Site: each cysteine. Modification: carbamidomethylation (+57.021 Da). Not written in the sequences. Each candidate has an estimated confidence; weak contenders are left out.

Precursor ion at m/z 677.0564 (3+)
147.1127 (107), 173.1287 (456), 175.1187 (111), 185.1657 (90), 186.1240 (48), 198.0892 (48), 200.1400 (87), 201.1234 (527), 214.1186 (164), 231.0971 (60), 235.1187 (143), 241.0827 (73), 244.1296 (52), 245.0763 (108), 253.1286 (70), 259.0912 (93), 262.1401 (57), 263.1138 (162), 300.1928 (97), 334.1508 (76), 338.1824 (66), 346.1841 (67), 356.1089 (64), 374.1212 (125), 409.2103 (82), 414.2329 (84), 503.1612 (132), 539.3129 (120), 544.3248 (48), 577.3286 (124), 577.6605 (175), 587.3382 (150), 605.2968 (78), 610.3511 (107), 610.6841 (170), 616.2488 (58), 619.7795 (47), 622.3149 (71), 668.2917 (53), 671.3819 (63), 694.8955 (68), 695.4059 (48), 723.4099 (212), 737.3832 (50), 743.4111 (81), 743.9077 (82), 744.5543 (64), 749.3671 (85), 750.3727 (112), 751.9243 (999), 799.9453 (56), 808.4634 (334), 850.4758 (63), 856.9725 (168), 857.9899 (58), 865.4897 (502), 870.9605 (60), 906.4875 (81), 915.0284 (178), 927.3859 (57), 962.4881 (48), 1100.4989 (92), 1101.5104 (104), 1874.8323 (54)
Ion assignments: none made
Assignment: unknown
Observed mass: 2028.147 Da

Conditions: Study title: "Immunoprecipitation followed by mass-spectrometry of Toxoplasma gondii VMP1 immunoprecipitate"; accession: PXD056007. Material from Toxoplasma gondii RH was analysed. The study identifies interaction partners of the Toxoplasma gondii protein VMP1. Anti-HA immunoprecipitates from parasites expressing auxin-degradable, HA-tagged VMP1 (not treated with auxin) were compared with immunoprecipitates from the untagged parental line, in three experiments each. Tachyzoites lysed in NP-40 buffer; anti-HA immunoprecipitation with protein A/G magnetic beads; short SDS-PAGE, in-gel trypsin digestion; LC-MS/MS on Q Exactive HF with HCD fragmentation. Sample details: strain: RH TIR1; material: tachyzoites grown in human foreskin fibroblasts; genotype: parental (RHTIR1); treatment: no auxin (IAA); time: 48 h post-infection; extract: anti-HA immunoprecipitate. Protease for the digest: trypsin. Tandem mass spectra were obtained on Q Exactive HF by means of HCD fragmentation.